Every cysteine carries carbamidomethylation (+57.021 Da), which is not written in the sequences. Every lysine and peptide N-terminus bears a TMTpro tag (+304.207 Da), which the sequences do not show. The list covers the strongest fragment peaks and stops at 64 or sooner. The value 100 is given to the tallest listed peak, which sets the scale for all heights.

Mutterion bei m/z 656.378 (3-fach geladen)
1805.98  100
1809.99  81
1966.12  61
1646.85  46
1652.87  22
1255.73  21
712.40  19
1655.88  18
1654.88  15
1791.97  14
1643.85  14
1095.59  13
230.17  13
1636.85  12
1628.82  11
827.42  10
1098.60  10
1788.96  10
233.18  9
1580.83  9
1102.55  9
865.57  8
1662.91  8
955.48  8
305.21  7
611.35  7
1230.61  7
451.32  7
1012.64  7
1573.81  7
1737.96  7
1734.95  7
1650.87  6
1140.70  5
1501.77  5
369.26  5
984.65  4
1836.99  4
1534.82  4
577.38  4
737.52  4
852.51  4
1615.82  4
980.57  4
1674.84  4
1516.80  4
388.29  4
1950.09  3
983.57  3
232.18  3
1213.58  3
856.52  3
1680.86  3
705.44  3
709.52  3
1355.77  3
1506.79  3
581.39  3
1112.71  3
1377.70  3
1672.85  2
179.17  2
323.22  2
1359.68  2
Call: KQFQDTCK
Conf.: 0.99
Not ruled out: nothing close
Mods: only the fixed ones | Chemical formula: C68[13C]21H146N16[15N]6O24S | Theoretical neutral mass: 1966.1128 Da | Intensity explained: 20% | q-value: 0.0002 | Precursor neutral mass: 1966.112 Da
Ions assigned:
1805.98  100 = unassigned
1809.99  81 = unassigned
1966.12  61 = unassigned
1646.85  46 = unassigned
1652.87  22 = unassigned
1255.73  21 = b5
712.40  19 = y3
1655.88  18 = unassigned
1654.88  15 = unassigned
1791.97  14 = unassigned
1643.85  14 = unassigned
1095.59  13 = unassigned
230.17  13 = unassigned
1636.85  12 = unassigned
1628.82  11 = unassigned
827.42  10 = y4
1098.60  10 = unassigned
1788.96  10 = unassigned
233.18  9 = unassigned
1580.83  9 = unassigned
1102.55  9 = y6
865.57  8 = b2
1662.91  8 = unassigned
955.48  8 = y5
305.21  7 = intact tag
611.35  7 = y2
1230.61  7 = y7
451.32  7 = y1
1012.64  7 = b3
1573.81  7 = unassigned
1737.96  7 = unassigned
1734.95  7 = unassigned
1650.87  6 = unassigned
1140.70  5 = b4
1501.77  5 = unassigned
369.26  5 = b1(2+)
984.65  4 = a3
1836.99  4 = unassigned
1534.82  4 = unassigned
577.38  4 = unassigned
737.52  4 = b1
852.51  4 = unassigned
1615.82  4 = unassigned
980.57  4 = unassigned
1674.84  4 = unassigned
1516.80  4 = b7
388.29  4 = unassigned
1950.09  3 = unassigned
983.57  3 = unassigned
232.18  3 = unassigned
1213.58  3 = y7-NH3
856.52  3 = unassigned
1680.86  3 = unassigned
705.44  3 = unassigned
709.52  3 = a1
1355.77  3 = unassigned
1506.79  3 = unassigned
581.39  3 = unassigned
1112.71  3 = a4
1377.70  3 = unassigned
1672.85  2 = unassigned
179.17  2 = unassigned
323.22  2 = unassigned
1359.68  2 = unassigned

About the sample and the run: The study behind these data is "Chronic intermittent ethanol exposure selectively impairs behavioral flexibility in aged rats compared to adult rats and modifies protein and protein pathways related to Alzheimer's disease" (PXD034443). Source species: Rattus norvegicus. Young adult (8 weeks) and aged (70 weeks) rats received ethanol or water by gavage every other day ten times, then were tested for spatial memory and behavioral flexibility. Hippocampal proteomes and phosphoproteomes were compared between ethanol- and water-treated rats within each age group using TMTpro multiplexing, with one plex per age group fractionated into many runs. The sample: material: hippocampus; time: aged (70 weeks old at start); tmt mix: ethanol gavage and water gavage rats; fraction: 12. Peptides were produced with trypsin as the protease. Recorded on Q Exactive HF.